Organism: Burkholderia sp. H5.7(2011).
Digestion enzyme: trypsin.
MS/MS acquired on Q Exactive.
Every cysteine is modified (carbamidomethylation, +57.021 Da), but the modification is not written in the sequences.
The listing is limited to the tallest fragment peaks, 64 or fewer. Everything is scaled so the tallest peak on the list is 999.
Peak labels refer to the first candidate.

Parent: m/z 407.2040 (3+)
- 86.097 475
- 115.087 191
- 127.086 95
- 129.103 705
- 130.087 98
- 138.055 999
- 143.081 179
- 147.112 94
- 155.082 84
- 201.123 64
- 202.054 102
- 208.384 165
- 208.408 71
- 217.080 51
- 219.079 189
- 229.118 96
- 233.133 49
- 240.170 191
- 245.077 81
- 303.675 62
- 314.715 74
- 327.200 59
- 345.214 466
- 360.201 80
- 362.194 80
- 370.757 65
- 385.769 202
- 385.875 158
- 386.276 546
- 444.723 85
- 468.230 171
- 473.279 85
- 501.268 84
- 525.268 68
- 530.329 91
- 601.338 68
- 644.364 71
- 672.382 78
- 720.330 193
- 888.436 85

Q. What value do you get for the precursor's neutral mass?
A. 1218.590 Da, which is the difference m/z − 1.00728 multiplied by 3.

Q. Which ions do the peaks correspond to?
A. y1 (147.112); y3 (345.214); y5 (530.329); y6 (644.364); y8 (888.436); y8^2+ (444.723); y9^2+ (501.268); b2 (219.079); y1-H2O (129.103); y1-NH3 (130.087); y3-H2O (327.200); b2-CH4SO (155.082); immonium L/I (86.097)

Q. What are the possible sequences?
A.
1. AM[+15.9949]LDENGKPTK - 0.99

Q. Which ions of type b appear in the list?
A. b2.

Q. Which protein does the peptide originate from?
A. Translation initiation factor IF-2 (infB, A0A0J5XBC1, Burkholderia cepacia), residues 698 to 708 (shared; other genes: 1).